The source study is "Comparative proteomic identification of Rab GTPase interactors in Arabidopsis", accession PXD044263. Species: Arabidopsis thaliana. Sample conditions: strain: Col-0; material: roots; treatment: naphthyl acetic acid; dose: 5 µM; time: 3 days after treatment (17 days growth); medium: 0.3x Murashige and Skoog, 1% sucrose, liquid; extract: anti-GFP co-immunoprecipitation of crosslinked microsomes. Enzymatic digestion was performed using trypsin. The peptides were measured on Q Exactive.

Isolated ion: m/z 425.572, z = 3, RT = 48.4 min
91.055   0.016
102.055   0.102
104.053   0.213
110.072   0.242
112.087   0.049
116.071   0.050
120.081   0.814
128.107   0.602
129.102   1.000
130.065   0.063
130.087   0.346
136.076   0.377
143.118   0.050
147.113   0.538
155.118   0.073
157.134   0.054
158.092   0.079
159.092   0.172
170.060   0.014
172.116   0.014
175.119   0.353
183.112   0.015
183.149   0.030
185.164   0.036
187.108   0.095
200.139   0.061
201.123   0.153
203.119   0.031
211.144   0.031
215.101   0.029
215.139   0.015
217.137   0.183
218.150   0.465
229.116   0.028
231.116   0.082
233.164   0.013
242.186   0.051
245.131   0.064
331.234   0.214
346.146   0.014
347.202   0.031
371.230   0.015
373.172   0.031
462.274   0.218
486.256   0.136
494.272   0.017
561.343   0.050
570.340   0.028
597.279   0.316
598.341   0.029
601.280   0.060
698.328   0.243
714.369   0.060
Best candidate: LKEDLDVMLAK (near certain)
PTMs: none; Chemical formula: C56H99N13O18S; Calculated mass: 1273.6952 Da; Bonds covered: 8 of 10; Neutral mass: 1273.694 Da
Assignments: [(129.102, "y1-H2O"), (147.113, "y1"), (218.150, "y2"), (130.087, "y1-NH3"), (462.274, "y4"), (331.234, "y3"), (104.053, "Imm-M"), (201.123, "y2-NH3"), (486.256, "b4"), (102.055, "Imm-E"), (200.139, "y2-H2O"), (714.369, "b6"), (242.186, "b2"), (561.343, "y5"), (373.172, "internal KED"), (371.230, "b3")]